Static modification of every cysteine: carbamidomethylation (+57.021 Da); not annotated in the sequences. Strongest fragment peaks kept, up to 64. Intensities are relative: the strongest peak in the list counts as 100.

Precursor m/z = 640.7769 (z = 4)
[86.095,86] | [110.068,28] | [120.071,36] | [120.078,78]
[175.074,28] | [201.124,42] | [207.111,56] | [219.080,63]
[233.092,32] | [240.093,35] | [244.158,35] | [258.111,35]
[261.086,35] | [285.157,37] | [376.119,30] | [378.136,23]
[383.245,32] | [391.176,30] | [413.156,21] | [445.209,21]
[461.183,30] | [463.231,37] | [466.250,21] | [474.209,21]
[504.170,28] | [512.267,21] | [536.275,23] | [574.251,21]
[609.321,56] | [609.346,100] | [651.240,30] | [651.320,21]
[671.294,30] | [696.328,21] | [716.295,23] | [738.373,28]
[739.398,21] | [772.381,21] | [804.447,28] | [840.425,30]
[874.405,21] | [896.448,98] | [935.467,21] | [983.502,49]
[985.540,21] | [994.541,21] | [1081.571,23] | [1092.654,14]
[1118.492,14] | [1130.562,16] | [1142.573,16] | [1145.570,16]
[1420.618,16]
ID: DMEQFFDDLSDSFSGTEPEVHK (90%)
Modified residues: none
Chemical formula: C111H158N26O42S
Intensity explained: 36%
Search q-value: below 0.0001
Species: Homo sapiens
Neutral mass: 2559.078 Da
Annotated peaks: y5 at 609.346; y8 at 896.448; immonium L/I at 86.095; immonium F at 120.078; a2 at 219.080; int. PEVH at 463.231; y3 at 383.245; b5 at 651.240; b3 at 376.119; y6 at 738.373; b4 at 504.170; y10 at 1130.562

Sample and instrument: In terms of species, the sample is from Homo sapiens. Sample conditions: material: induced pluripotent stem cells; strain: 32R1-P32. The proteins underwent trypsin digestion. The measurements were made on TripleTOF 5600.